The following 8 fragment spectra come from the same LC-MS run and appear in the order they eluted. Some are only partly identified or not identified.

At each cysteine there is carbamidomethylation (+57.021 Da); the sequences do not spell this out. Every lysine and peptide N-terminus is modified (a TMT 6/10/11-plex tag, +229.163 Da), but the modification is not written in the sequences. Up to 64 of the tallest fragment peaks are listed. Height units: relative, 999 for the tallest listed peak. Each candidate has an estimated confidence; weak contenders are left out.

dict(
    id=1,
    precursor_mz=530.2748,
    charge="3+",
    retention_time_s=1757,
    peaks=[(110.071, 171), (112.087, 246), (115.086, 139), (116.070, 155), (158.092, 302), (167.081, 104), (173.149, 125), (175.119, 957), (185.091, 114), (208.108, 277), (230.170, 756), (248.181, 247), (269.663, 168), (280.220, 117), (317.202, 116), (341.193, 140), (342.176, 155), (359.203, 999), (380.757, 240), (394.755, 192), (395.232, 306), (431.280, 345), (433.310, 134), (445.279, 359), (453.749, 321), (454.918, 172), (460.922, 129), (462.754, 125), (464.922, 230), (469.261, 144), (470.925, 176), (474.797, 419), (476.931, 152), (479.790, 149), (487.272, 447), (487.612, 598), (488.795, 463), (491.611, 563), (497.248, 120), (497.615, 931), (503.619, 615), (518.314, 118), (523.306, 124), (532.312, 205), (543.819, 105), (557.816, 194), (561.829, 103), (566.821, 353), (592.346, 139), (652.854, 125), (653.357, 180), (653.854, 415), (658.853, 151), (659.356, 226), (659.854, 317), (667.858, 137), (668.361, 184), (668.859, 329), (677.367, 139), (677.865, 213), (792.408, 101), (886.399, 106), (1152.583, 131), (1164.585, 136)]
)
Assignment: KGGSTSSS(+79.97)PSR 70%; KGGSTSS(+79.97)SPSR 15%; KGGSTS(+79.97)SSPSR 10%
Same sequence; the site is what is uncertain.
Marked peaks for the leading candidate:
112.087,imm R-NH3
158.092,y1-NH3
175.119,y1
230.170,tag ion
341.193,y3-H2O
342.176,y3-NH3
359.203,y3
394.755,b4^2
445.279,b5^2
479.790,b6-H2O^2
488.795,b6^2
497.615,precursor-H3PO4^3
523.306,b7-H2O^2
532.312,b7^2
566.821,b8-H3PO4^2

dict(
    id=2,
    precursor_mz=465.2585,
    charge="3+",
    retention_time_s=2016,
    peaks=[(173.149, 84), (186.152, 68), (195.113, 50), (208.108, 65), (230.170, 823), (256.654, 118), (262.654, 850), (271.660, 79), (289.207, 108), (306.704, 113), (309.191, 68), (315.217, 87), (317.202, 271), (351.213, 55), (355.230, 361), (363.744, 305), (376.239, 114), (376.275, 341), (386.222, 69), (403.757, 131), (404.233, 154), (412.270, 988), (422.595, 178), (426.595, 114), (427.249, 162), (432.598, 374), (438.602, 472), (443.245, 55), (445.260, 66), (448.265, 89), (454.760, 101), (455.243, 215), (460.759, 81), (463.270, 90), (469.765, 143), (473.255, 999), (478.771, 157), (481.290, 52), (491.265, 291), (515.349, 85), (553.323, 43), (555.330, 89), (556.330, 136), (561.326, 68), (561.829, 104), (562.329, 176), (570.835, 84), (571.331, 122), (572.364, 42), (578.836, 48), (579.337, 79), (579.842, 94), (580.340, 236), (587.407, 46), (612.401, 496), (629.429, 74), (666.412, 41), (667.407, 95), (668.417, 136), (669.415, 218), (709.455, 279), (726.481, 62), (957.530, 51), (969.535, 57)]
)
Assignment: SSS(+79.97)PPPRK 98%
Theoretical neutral mass: 1392.7532 Da; Backbone bonds with an ion: 6 of 7
Marked peaks:
195.113,internal PP
230.170,tag ion
289.207,a1
306.704,y3-NH3^2
315.217,y3^2
317.202,b1
351.213,internal PPR
355.230,y4-NH3^2
363.744,y4^2
376.239,a2
376.275,y1
386.222,b2-H2O
403.757,y5-NH3^2
404.233,b2
412.270,y5^2
432.598,precursor-H3PO4^3
448.265,internal PPPR
460.759,b7-H3PO4^2
473.255,b3-H3PO4
515.349,y2-NH3
612.401,y3-NH3
629.429,y3
709.455,y4-NH3
726.481,y4

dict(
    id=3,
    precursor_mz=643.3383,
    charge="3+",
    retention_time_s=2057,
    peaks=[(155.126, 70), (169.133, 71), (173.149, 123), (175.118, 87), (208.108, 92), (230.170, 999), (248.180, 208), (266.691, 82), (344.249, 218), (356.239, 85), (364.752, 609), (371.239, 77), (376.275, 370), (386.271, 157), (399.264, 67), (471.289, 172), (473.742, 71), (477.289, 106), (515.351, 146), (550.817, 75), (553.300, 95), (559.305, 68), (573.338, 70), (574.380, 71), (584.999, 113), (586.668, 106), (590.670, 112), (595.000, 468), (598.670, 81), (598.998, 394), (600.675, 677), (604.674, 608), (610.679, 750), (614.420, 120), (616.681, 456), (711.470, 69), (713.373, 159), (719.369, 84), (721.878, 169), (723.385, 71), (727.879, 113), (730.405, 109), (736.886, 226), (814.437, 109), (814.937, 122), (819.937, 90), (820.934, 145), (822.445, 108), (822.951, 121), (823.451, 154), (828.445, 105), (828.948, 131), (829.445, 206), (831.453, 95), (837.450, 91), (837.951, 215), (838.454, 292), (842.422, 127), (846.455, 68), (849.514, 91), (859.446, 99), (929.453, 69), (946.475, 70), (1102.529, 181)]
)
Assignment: RNTEESSS(+79.97)PVRK 98%
Theoretical neutral mass: 1926.9930 Da; Backbone bonds with an ion: 7 of 11
Marked peaks:
230.170,tag ion
266.691,y2^2
356.239,y4-NH3^2
364.752,y4^2
376.275,y1
386.271,b1
399.264,y5-H3PO4^2
473.742,b6^2
515.351,y2-NH3
550.817,y8-H3PO4^2
610.679,precursor-H3PO4^3
614.420,y3-NH3
711.470,y4-NH3
713.373,b4-NH3
727.879,b11-H3PO4^2
730.405,b4
831.453,a5
842.422,b5-NH3
859.446,b5
929.453,b6-NH3
946.475,b6
1102.529,b8-H3PO4

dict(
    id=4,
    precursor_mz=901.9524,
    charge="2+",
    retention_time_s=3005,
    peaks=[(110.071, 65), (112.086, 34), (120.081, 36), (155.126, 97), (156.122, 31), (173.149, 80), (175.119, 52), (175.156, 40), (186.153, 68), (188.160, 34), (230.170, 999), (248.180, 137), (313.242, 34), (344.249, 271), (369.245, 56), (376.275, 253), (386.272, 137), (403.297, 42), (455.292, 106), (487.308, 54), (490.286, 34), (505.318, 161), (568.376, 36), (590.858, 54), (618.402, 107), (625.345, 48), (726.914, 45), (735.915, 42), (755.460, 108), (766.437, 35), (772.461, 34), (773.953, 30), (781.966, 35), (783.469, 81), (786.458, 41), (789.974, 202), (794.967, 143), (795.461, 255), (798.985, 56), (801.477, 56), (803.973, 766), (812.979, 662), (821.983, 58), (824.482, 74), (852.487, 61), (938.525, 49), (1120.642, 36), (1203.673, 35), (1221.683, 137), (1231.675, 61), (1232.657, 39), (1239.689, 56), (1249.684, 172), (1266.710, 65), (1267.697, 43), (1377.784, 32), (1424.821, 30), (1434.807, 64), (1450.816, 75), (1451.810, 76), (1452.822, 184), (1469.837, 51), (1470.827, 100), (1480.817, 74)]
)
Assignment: RS(+79.97)LTNS(+79.97)HLEK 70%; RSLT(+79.97)NS(+79.97)HLEK 30%
Same sequence; the site is what is uncertain.
Marked peaks for the leading candidate:
110.071,imm H
112.086,imm R-NH3
230.170,tag ion
376.275,y1
386.272,b1
455.292,b2-H3PO4
487.308,y2-H2O
505.318,y2
568.376,b3-H3PO4
618.402,y3
755.460,y4
783.469,b5-H3PO4
824.482,y5-H3PO4
938.525,y6-H3PO4

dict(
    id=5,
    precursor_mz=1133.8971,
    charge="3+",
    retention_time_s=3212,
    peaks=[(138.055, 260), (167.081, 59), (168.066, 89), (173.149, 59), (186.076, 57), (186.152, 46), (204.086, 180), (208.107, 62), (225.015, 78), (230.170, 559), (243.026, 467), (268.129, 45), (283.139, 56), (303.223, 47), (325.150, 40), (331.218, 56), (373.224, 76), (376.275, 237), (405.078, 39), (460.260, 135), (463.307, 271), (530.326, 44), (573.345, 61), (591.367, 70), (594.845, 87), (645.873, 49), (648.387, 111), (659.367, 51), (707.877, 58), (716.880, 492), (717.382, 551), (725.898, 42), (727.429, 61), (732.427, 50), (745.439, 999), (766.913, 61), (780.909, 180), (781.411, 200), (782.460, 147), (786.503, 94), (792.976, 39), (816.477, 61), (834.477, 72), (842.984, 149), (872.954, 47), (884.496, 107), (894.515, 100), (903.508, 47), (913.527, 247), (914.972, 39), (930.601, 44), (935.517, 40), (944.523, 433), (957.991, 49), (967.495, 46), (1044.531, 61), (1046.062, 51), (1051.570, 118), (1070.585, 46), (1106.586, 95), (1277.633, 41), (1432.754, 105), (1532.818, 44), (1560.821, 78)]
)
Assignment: TEIKEEEDQPSTSATQSS(+79.97)PAPGQSK 40%; TEIKEEEDQPSTS(+79.97)ATQSSPAPGQSK 25%; TEIKEEEDQPST(+79.97)SATQSSPAPGQSK 15%; TEIKEEEDQPSTSATQS(+79.97)SPAPGQSK 10%
Same sequence; the site is what is uncertain.
Marked peaks for the leading candidate:
230.170,tag ion
283.139,internal PGQ
303.223,a1
331.218,b1
373.224,y5^2
376.275,y1
460.260,b2
463.307,y2
530.326,b5^2
573.345,b3
591.367,y3
594.845,b6^2
648.387,y4
659.367,b7^2
707.877,b8-H2O^2
716.880,b8^2
717.382,b8^2+i
727.429,y5-H2O
745.439,y5
780.909,b9^2
781.411,b9^2+i
816.477,y6
872.954,b11^2
913.527,y7
914.972,b12-NH3^2
930.601,b4
957.991,b13-H2O^2
1044.531,b15-NH3^2
1432.754,b8
1532.818,a9
1560.821,b9

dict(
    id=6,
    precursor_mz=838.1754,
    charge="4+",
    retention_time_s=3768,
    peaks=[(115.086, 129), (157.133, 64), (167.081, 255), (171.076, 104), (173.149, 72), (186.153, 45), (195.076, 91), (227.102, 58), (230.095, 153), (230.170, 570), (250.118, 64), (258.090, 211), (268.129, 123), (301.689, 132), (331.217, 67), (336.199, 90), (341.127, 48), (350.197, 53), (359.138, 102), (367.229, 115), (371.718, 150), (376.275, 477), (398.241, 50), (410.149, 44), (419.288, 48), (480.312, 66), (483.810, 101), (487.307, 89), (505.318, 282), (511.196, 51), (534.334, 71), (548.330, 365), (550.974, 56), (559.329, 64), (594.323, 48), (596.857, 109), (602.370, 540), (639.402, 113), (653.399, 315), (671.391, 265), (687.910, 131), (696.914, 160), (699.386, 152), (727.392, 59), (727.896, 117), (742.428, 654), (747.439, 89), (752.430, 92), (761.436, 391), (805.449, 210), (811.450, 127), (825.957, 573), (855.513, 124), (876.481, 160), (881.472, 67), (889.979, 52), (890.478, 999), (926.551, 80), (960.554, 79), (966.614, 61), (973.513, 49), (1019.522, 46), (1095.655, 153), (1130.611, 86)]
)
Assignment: HIKEEPLSEEEPCTSTAIAS(+79.97)PEK 99%
Theoretical neutral mass: 3348.6769 Da; Backbone bonds with an ion: 14 of 22
Marked peaks:
227.102,internal EP
230.095,internal PC-CO
230.170,tag ion
258.090,internal PC
301.689,y3^2
336.199,y4-H3PO4^2
341.127,internal PCT-H2O
359.138,internal PCT
367.229,b1
371.718,y5-H3PO4^2
376.275,y1
398.241,b6^3
419.288,b3^2
480.312,b2
483.810,b4^2
487.307,y2-H2O
505.318,y2
548.330,b5^2
550.974,b10^3
596.857,b6^2
602.370,y3
653.399,b7^2
671.391,y4-H3PO4
687.910,b8-H2O^2
696.914,b8^2
742.428,y5-H3PO4
752.430,b9-H2O^2
761.436,b9^2
825.957,b10^2
855.513,y6-H3PO4
881.472,b11-H2O^2
890.478,b11^2
926.551,y7-H3PO4
966.614,b4
1095.655,b5

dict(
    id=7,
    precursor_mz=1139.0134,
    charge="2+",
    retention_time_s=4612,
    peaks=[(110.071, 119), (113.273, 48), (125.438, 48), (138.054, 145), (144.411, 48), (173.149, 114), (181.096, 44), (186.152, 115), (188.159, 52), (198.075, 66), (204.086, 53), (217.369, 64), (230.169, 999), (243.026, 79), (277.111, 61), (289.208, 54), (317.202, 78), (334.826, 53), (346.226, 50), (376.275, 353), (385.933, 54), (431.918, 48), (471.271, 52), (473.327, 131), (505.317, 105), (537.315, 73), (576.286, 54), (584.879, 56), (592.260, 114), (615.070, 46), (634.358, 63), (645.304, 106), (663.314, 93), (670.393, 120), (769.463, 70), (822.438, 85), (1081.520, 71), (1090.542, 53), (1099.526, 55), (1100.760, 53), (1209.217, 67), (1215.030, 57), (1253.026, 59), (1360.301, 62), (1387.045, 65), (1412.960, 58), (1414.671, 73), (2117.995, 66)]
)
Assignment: SGSSDS(+79.97)SYDFLSTEEK 45%; SGSSDSSY(+79.97)DFLSTEEK 25%; SGSSDSS(+79.97)YDFLSTEEK 15%
Same sequence; the site is what is uncertain.
Marked peaks for the leading candidate:
230.169,tag ion
289.208,a1
317.202,b1
346.226,a2
376.275,y1
505.317,y2
634.358,y3
645.304,b5-H2O
663.314,b5
822.438,y5

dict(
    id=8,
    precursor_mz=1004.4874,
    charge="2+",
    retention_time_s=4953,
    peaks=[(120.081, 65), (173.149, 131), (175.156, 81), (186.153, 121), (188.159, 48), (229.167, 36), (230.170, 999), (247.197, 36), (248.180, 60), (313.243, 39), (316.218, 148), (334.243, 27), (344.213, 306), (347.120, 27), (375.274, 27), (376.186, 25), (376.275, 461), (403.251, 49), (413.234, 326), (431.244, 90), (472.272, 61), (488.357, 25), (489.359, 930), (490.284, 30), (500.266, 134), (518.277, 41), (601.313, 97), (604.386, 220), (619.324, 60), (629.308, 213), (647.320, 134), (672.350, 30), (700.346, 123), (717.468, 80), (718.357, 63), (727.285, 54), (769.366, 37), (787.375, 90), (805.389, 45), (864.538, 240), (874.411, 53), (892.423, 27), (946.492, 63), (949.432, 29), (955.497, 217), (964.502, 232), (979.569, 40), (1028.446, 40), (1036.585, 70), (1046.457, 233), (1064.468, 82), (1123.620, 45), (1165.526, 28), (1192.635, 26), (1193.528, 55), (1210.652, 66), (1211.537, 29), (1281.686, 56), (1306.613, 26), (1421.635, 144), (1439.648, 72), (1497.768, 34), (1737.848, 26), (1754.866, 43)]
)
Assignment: NSS(+79.97)EASSGDFLDLK 55%; NS(+79.97)SEASSGDFLDLK 30%; NSSEAS(+79.97)SGDFLDLK 10%
Same sequence; the site is what is uncertain.
Marked peaks for the leading candidate:
120.081,imm F
230.170,tag ion
316.218,a1
344.213,b1
347.120,internal SSGD
376.186,internal DFL
376.275,y1
403.251,a2
413.234,b2-H2O
431.244,b2
489.359,y2
500.266,b3-H3PO4
604.386,y3
629.308,b4-H3PO4
700.346,b5-H3PO4
717.468,y4
727.285,b4
787.375,b6-H3PO4
864.538,y5
874.411,b7-H3PO4
955.497,precursor-H3PO4^2
979.569,y6
1036.585,y7
1046.457,b9-H3PO4
1123.620,y8
1192.635,y9-H2O
1193.528,b10-H3PO4
1210.652,y9
1281.686,y10
1306.613,b11-H3PO4
1421.635,b12-H3PO4

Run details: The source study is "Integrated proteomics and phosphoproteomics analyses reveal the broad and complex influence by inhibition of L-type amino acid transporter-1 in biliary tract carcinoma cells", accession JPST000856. Sample organism: Homo sapiens. Sample conditions: strain: HuCCT1; material: biliary tract cancer cells; extract: IMAC phosphopeptide enrichment. Digestion: trypsin. The experiment used Q Exactive as its mass spectrometer.